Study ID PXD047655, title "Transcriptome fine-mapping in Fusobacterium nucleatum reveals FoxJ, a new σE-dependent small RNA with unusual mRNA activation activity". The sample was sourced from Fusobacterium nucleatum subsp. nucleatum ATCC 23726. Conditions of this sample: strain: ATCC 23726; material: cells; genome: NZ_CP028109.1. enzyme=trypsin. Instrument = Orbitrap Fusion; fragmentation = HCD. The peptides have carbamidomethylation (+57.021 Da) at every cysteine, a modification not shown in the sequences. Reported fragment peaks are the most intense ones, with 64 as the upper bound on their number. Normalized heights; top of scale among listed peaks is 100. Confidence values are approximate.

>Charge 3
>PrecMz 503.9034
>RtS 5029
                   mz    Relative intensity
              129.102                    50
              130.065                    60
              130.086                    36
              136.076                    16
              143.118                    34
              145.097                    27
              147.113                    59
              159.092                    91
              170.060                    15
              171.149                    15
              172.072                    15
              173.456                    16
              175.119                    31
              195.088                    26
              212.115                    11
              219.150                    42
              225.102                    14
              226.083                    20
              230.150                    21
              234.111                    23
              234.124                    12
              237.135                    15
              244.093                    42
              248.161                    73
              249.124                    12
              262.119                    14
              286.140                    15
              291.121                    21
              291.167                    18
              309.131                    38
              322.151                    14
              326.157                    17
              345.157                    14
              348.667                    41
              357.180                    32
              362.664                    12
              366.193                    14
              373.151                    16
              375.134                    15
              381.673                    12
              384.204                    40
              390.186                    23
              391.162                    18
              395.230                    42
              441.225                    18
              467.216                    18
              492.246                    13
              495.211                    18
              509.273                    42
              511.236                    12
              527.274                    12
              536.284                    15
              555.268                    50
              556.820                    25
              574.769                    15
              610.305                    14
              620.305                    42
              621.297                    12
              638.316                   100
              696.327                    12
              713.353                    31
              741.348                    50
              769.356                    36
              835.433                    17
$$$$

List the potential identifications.
FVHGNWMENFTK [0.99]

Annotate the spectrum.
638.316 -> y5 | 159.092 -> immonium W | 248.161 -> y2 | 147.113 -> y1 | 129.102 -> y1-H2O | 741.348 -> b6 | 555.268 -> b5 | 219.150 -> a2 | 509.273 -> y4 | 395.230 -> y3 | 244.093 -> EN internal | 620.305 -> y5-H2O | 384.204 -> b3 | 309.131 -> HGN internal | 130.086 -> y1-NH3 | 769.356 -> y6 | 713.353 -> a6 | 195.088 -> HG internal | 230.150 -> y2-H2O | 226.083 -> EN-H2O internal | 495.211 -> HGNW internal | 441.225 -> b4 | 391.162 -> ENF internal | 373.151 -> ENF-H2O internal | 237.135 -> VH internal | 375.134 -> MEN internal | 172.072 -> GN internal | 366.193 -> b3-H2O | 262.119 -> NF internal | 492.246 -> y4-NH3 | 234.124 -> NF-CO internal | 527.274 -> a5 | 249.124 -> FT internal | 362.664 -> b6-NH3(2+)

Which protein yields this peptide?
Methyltransferase domain protein (HMPREF0397_0765, D5RC30), residues 111 to 122.

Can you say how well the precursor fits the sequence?
Calc. m/z 503.9030, error +0.9 ppm.